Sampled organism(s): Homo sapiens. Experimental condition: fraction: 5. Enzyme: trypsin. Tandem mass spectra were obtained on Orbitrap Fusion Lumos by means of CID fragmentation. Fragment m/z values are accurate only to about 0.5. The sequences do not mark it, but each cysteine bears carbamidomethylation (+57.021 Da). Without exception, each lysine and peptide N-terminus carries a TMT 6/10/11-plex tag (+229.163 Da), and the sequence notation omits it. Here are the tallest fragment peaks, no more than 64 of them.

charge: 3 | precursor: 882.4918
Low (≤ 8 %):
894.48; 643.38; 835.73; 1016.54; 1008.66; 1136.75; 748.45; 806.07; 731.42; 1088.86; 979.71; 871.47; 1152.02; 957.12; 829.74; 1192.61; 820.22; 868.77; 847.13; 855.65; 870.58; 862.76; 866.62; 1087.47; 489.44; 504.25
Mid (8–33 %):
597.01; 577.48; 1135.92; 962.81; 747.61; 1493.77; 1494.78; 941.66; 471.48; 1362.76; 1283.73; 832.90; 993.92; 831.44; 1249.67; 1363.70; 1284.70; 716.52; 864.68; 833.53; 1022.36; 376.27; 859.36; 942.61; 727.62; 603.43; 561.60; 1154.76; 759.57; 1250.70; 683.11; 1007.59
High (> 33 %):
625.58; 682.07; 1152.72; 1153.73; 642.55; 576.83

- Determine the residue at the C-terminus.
  The residue is lysine (K).

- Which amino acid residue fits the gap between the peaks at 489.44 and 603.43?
  A difference of 113.99 is observed; it matches asparagine (N), residue mass 114.04.

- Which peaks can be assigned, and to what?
  376.27 y1, 471.48 y6^2, 489.44 y2, 576.83 y8^2, 597.01 b8^2, 603.43 y3, 625.58 b9^2, 642.55 y9^2, 682.07 b10^2, 716.52 y4, 727.62 y11^2, 731.42 b4, 747.61 b11^2, 820.22 y13^2, 894.48 b5, 941.66 y6, 942.61 y6+i, 1007.59 b6, 1022.36 b16^2, 1135.92 b18^2, 1152.02 y18^2, 1152.72 y8, 1153.73 y8+i, 1192.61 b8, 1249.67 b9, 1250.70 b9+i, 1283.73 y9, 1284.70 y9+i, 1362.76 b10, 1363.70 b10+i, 1493.77 b11, 1494.78 b11+i

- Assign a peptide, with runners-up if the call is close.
  LDCIYLNAGIMPNPQLNIK
Chance of being right: 99%
Other possibilities: nothing close

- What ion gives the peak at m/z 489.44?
  The peak at m/z 489.44 is assigned to y2, which represents the last 2 residues (IK), charge 1+.

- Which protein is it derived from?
  3-keto-steroid reductase/17-beta-hydroxysteroid dehydrogenase 7 (HSD17B7, P56937), residues 84 to 102.